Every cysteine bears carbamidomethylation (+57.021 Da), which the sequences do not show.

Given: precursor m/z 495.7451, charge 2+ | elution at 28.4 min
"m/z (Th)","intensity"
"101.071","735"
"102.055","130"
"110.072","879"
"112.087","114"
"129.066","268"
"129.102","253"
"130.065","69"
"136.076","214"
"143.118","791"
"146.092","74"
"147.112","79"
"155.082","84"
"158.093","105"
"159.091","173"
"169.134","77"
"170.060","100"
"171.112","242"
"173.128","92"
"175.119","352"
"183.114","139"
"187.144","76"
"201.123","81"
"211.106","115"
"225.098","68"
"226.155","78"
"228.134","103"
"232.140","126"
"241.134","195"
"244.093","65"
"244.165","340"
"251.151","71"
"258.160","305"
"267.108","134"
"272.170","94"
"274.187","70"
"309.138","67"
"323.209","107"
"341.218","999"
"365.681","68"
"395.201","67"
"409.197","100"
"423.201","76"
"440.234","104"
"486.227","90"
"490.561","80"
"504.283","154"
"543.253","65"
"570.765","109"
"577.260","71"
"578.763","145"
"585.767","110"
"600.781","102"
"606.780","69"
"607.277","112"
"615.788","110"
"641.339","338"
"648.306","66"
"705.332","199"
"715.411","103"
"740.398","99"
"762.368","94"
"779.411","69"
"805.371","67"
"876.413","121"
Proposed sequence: WVGPQM(ox)TR [fairly confident]
Precursor mass error: +0.4 ppm
Explained intensity: 24%
Bond coverage: 4 of 7
Precursor neutral mass: 989.476 Da
Residues the ladder does not order: W1-V2, P4-Q5, M6-T7
Assigned peaks: 101.071 = imm Q; 112.087 = imm R-NH3; 158.093 = y1-NH3; 159.091 = imm W; 175.119 = y1; 258.160 = a2; 423.201 = y3; 641.339 = y6-CH4SO; 648.306 = y5; 705.332 = y6; 740.398 = y7-CH4SO

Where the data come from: Digested with trypsin. Which instrument and fragmentation? Q Exactive HF and HCD.